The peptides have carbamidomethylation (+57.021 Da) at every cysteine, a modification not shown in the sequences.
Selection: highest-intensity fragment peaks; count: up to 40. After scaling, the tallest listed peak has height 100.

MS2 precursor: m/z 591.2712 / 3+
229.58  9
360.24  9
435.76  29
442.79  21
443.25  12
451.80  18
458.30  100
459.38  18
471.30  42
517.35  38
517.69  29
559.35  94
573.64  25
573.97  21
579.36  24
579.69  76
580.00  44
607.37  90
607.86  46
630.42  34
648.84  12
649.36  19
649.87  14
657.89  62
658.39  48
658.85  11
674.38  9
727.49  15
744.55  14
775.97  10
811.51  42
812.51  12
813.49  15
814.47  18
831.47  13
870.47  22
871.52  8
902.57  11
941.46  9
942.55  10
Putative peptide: GHSYNDPVASNATPEGR (very high, 99%)
Precursor mass error: -0.2 ppm; Backbone bonds with an ion: 6 of 16; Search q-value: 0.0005; Measured neutral mass: 1770.792 Da; Stretches of unproven order: G1-D6, P7-V8, A12-T13, P14-R17
What each peak is: y4 at 458.30 | y6 +AT at 630.42 | y7 +N at 744.55 | y8 +S at 831.47 | y9 +A at 902.57 | y9^2 at 451.80 | b6 at 674.38 | b8 +PV at 870.47 | b8^2 at 435.76 | b9 +A at 941.46 | b9^2 at 471.30 | b13^2 at 657.89 | y8-H2O at 813.49 | y8-NH3 at 814.47 | y9-H2O^2 at 442.79 | b13-H2O^2 at 648.84 | y5 or b5 at 559.35 | y12^2 or b12^2 at 607.37 | y4+i at 459.38 | b8+i at 871.52

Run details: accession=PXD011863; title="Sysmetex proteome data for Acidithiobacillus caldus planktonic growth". The sample was obtained from Acidithiobacillus caldus. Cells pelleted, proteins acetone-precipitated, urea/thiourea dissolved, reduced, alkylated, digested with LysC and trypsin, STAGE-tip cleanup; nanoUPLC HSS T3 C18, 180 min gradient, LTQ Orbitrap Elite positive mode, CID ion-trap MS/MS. Sample details: material: planktonic cells. Enzymatic digestion was performed using trypsin. The peptides were measured on LTQ Orbitrap Elite. Fragment m/z values are accurate only to about 0.5.